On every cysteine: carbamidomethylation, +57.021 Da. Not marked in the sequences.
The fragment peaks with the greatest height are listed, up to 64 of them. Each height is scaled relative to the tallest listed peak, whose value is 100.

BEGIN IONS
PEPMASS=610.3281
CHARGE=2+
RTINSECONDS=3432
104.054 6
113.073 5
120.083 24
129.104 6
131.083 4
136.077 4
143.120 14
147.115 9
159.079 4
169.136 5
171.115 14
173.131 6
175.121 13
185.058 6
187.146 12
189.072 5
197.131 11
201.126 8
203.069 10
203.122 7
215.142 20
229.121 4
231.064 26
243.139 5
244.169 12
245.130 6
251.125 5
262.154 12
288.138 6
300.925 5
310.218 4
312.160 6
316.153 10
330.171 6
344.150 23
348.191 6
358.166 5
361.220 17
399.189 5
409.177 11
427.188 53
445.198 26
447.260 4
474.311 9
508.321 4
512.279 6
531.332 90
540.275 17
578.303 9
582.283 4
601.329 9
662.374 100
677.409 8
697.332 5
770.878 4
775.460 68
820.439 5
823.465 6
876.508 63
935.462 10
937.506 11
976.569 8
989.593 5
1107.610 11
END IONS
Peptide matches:
1) DDLTLMGIVSR 99%
Modified residues: none
Chemical formula: C51H90N14O18S
Calculated monoisotopic mass: 1218.6278 Da
Explained intensity: 74%
From protein: DRTGG domain-containing protein (RAK27_06340, A0AAW9JXN8)
Protein positions: 289-299
Taxon: Carnobacterium maltaromaticum
Observed mass: 1218.642 Da
Residues the ladder does not order: none
Fragment assignments:
y1 175.121
y2 262.154
y3 361.220
y4 474.311
y5 531.332
y6 662.374
y7 775.460
y8 876.508
y9 989.593
b2 231.064
b3 344.150
b4 445.198
y2-NH3 245.130
b4-H2O 427.188
b5-H2O 540.275
a2 203.069
a3 316.153
precursor-H2O^2+ 601.329
internal GI-CO 143.120
internal GI 171.115
internal LT-CO 187.146
internal MG 189.072
internal LT-H2O 197.131
internal DL-CO 201.126
internal LT 215.142
internal DL 229.121
internal DLT-H2O 312.160
internal DLT 330.171
Imm-M 104.054

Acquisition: Recorded for this sample: material: bacterial cells; medium: meat simulation medium; time: exponential growth phase. Digested with trypsin. Instrument: Q Exactive HF-X; fragmentation: HCD.